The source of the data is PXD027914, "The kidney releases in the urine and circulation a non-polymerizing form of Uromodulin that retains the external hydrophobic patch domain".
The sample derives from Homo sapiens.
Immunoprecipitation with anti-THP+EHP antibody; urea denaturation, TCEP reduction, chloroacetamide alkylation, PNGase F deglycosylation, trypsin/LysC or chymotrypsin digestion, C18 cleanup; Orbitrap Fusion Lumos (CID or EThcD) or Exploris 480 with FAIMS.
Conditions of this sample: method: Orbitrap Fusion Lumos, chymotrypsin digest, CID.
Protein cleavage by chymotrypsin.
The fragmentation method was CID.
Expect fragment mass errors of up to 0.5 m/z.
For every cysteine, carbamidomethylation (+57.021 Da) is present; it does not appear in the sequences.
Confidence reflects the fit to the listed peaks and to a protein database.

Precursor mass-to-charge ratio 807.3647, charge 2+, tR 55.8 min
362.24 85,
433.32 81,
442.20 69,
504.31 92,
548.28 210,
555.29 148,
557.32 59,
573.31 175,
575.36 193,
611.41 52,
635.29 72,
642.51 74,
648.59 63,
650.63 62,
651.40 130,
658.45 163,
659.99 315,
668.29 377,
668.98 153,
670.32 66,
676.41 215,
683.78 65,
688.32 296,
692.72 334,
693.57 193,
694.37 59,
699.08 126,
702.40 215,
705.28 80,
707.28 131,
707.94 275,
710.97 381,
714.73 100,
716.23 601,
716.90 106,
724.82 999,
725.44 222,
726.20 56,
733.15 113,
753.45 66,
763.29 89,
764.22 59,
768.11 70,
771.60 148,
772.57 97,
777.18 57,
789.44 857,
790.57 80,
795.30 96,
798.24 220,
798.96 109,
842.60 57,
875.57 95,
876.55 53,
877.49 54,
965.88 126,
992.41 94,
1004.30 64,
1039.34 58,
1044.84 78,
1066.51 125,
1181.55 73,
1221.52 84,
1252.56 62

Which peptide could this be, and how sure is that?
* (pyro)-QHLADSKNDNDNIF (99%)

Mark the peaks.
{"b3+": 362.24, "b4+": 433.32, "b5+": 548.28, "b6+": 635.29, "b12++": 668.29, "b13++": 724.82, "b7+": 763.29, "precursor-H2O++": 798.24, "b8+": 877.49, "b9+": 992.41, "y9+": 1066.51, "y10+": 1181.55, "b11+": 1221.52, "y11+": 1252.56}

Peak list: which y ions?
y9, y10 and y11.

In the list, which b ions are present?
b3, b4, b5, b6, b7, b8, b9, b11, b12 and b13.